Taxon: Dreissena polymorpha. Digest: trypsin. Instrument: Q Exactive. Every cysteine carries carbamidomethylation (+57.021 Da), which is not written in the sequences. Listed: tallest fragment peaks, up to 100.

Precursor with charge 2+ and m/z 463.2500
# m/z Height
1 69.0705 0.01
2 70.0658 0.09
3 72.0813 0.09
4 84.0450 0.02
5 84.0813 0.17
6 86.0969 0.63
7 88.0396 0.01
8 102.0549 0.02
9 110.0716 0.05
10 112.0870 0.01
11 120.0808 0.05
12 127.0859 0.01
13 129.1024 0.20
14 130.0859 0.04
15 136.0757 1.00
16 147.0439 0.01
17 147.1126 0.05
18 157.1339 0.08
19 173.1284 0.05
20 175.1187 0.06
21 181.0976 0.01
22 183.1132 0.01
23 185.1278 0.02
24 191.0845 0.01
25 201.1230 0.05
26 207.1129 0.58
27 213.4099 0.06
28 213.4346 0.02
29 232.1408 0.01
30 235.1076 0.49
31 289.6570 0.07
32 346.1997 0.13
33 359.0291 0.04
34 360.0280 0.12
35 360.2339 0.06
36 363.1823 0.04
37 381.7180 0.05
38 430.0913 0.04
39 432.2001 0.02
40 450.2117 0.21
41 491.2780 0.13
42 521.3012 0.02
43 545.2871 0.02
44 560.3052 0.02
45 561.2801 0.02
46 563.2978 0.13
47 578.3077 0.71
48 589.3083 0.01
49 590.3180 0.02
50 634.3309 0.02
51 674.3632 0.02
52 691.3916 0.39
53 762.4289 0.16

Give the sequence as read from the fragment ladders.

The 2+ precursor at m/z 463.2500 corresponds to a neutral mass of 924.485 Da.

y fragments, read from the C-terminus, starting with one water and one proton (19.018):
y1 147.1126: +128.0948 = K
y3 360.2339: +213.1213 = a gap that fits G + R, or N + V (order open)
y4 491.2780: +131.0441 = M
y5 578.3077: +87.0297 = S
y6 691.3916: +113.0839 = L/I
y7 762.4289: +71.0373 = A
Step from the final y ion to the whole peptide (MH+): 163.06 = Y

From these steps alone: YALSM[gap 213.1213]K. L stands for leucine or isoleucine, which have the same mass.

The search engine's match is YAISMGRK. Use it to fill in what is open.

213.1213: GR, 213.123 by calculation
The peptide's calculated mass is 924.485 Da.

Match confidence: 0.99
Matched peaks:
mz,ion
147.1126,y1
360.2339,y3
491.2780,y4
578.3077,y5
289.6570,y5++
691.3916,y6
346.1997,y6++
762.4289,y7
381.7180,y7++
235.1076,b2
129.1024,y1-H2O
130.0859,y1-NH3
561.2801,y5-NH3
674.3632,y6-NH3
207.1129,a2
157.1339,internal-AI-CO
173.1284,internal-IS-CO
183.1132,internal-IS-H2O
185.1278,internal-AI
201.1230,internal-IS
432.2001,internal-SMGR
84.0813,immonium K-NH3
86.0969,immonium L/I
112.0870,immonium R-NH3
136.0757,immonium Y